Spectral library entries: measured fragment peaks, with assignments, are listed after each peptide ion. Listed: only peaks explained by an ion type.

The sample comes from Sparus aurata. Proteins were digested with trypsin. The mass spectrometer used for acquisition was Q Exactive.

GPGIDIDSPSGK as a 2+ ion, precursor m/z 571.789
  84.081	27 immonium K-NH3
  86.096	100 immonium L/I
  127.086	47 a2
  129.102	31 y1-H2O
  130.086	14 y1-NH3
  143.117	11 int GI-CO
  147.112	20 y1
  155.080	42 b2
  171.112	8 int GI
  185.091	5 int SP
  201.122	11 int ID-CO
  204.133	14 y2
  212.102	51 b3
  229.117	7 int ID
  291.166	5 y3
  297.190	50 a4
  325.184	8 b4
  370.205	5 y4-H2O
  388.216	35 y4
  422.200	4 b5-H2O
  440.211	5 b5
  457.239	5 y5-H2O
  475.248	27 y5
  543.274	11 y11^2
  562.779	7 parent-H2O^2
  590.274	19 y6
  703.357	15 y7
  818.383	59 y8
  931.463	7 y9
  988.488	19 y10
Conf.: 99%

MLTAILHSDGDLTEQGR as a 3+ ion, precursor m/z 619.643
  175.118	22 y1
  217.136	100 a2
  245.131	18 b2
  286.174	19 int LTA
  360.197	12 y3
  489.238	10 y4
  590.287	18 y5
  598.764	9 y11-H2O^2
  607.770	37 y11^2
  664.312	12 y12^2
  703.370	19 y6
  720.854	8 y13^2
  797.891	7 y15-H2O^2
  806.895	29 y15^2
  863.439	7 y16^2
  875.415	22 y8
  990.443	18 y9
  1077.473	57 y10
  1214.533	29 y11
  1327.616	9 y12
Conf.: 99%